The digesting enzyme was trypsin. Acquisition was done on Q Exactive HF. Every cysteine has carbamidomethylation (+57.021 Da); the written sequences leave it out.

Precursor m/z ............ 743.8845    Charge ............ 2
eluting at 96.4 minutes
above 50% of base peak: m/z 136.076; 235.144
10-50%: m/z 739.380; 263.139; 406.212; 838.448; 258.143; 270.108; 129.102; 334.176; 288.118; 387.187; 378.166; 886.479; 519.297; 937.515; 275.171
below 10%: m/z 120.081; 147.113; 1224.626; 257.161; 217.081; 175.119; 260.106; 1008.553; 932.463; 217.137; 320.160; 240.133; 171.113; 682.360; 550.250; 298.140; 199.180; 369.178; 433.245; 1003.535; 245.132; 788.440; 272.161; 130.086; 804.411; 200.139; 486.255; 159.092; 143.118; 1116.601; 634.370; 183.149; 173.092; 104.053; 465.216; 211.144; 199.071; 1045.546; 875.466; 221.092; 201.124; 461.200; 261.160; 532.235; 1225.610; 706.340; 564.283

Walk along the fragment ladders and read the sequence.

Charge 2+ and m/z 743.8845 put the neutral mass of the precursor at 1485.754 Da.

y series, C-terminal residue first, counted from water plus a proton (19.018):
y1 147.113: +128.095 = K
y2 275.171: +128.058 = Q
y3 406.212: +131.041 = M
y4 519.297: +113.085 = L/I
y5 682.360: +163.063 = Y
y6 739.380: +57.020 = G
y7 838.448: +99.068 = V
y8 937.515: +99.067 = V
y9 1008.553: +71.038 = A
y11 1224.626: +216.073 = maybe D + T, or E + S; order not shown
What is left from the last y ion to MH+: 262.14 = maybe V + Y; order not shown

b ladder as read from the N-terminus, with a proton (1.007) as the base:
b2 263.139: +262.132 = maybe V + Y; order not shown
b3 378.166: +115.027 = D
b5 550.250: +172.084 = maybe A + T; order not shown

Joining the ladders at b 378.166 and y 1008.553: 101.05 = T

Combined: [gap 262.132]DTAVVGYLMQK. These steps give only the mass of each gap. Leu and Ile weigh the same, so both are written L.

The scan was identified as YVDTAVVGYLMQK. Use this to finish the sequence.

- YV: calculated 262.132, observed 262.132
Calculated mass 1485.754 Da; observed 1485.754 Da.

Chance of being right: 99%
Explained peaks: 147.113 -> y1, 275.171 -> y2, 406.212 -> y3, 519.297 -> y4, 682.360 -> y5, 739.380 -> y6, 838.448 -> y7, 937.515 -> y8, 1008.553 -> y9, 1224.626 -> y11, 263.139 -> b2, 378.166 -> b3, 550.250 -> b5, 129.102 -> y1-H2O, 130.086 -> y1-NH3, 257.161 -> y2-H2O, 258.143 -> y2-NH3, 461.200 -> b4-H2O, 532.235 -> b5-H2O, 235.144 -> a2, 143.118 -> internal AV-CO, 171.113 -> internal AV, 173.092 -> internal TA, 199.071 -> internal DT-H2O, 217.081 -> internal DT, 217.137 -> internal LM-CO, 221.092 -> internal GY, 245.132 -> internal LM, 260.106 -> internal MQ, 270.108 -> internal DTA-H2O, 272.161 -> internal TAV, 288.118 -> internal DTA, 320.160 -> internal VGY, 334.176 -> internal GYL, 387.187 -> internal VDTA, 433.245 -> internal VGYL, 465.216 -> internal GYLM, 104.053 -> immonium M, 136.076 -> immonium Y